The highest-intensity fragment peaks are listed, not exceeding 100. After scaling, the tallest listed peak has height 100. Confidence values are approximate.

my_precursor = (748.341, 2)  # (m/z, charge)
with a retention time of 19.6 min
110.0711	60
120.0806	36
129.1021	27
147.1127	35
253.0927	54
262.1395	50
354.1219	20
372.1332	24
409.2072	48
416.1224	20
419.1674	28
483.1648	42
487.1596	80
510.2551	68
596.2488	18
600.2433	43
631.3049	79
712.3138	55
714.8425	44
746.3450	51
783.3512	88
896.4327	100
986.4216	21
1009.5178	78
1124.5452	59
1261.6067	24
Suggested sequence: AM(diox)HDIIASDTFDK
Reliability: 0.85
Species: Escherichia coli
Residues the ladder does not order: A1-M2, S8-D9
Assignments:
- 110.0711: immonium H
- 120.0806: immonium F
- 129.1021: y_1-H2O
- 147.1127: y_1
- 253.0927: internal HD
- 262.1395: y_2
- 354.1219: b_3-H2O
- 372.1332: b_3
- 409.2072: y_3
- 416.1224: internal M(diox)HD
- 487.1596: b_4
- 510.2551: y_4
- 600.2433: b_5
- 631.3049: y_11^2
- 712.3138: y_6
- 783.3512: y_7
- 896.4327: y_8
- 986.4216: b_9
- 1009.5178: y_9
- 1124.5452: y_10
- 1261.6067: y_11

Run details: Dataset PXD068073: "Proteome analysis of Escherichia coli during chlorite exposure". The biological source of the sample is Escherichia coli. Digestion enzyme: trypsin. Spectra from Orbitrap Astral.